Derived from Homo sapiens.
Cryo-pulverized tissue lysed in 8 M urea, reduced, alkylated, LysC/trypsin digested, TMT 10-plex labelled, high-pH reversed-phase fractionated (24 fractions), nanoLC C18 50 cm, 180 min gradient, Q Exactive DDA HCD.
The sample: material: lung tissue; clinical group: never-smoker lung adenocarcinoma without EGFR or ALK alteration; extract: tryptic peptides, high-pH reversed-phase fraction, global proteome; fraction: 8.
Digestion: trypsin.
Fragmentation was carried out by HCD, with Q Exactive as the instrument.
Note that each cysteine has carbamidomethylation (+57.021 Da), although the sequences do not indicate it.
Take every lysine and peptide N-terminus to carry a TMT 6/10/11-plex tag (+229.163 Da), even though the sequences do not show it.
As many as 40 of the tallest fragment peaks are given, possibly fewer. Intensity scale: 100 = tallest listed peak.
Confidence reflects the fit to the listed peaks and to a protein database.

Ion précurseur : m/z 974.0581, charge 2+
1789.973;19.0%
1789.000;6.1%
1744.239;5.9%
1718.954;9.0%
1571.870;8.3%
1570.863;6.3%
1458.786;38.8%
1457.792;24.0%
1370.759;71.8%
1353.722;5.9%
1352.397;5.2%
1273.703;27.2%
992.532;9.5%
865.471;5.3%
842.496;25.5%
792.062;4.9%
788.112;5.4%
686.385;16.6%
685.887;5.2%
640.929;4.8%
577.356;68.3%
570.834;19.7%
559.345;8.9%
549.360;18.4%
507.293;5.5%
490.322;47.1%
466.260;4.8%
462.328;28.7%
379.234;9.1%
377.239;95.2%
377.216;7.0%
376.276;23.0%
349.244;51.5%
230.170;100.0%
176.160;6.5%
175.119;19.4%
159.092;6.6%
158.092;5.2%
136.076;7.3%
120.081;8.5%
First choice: FLSPPALQGYVAWLR (confidence 99%)
PTMs: only the fixed ones
Calculated mass: 1946.0981 Da
Mass error: +1.8 ppm
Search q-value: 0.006
Taxon: Homo sapiens
Peak annotations:
  120.081 imm F
  136.076 imm Y
  158.092 y1-NH3
  159.092 imm W
  175.119 y1
  230.170 intact tag
  349.244 a1
  377.239 b1
  379.234 internal-PPAL
  462.328 a2
  490.322 b2
  507.293 internal-PPALQ
  549.360 a3
  559.345 b3-H2O
  577.356 b3
  685.887 y12^2
  842.496 b6
  992.532 y8
  1273.703 y11
  1353.722 y12-NH3
  1370.759 y12
  1457.792 y13
  1458.786 y13+i
  1570.863 y14
  1571.870 y14+i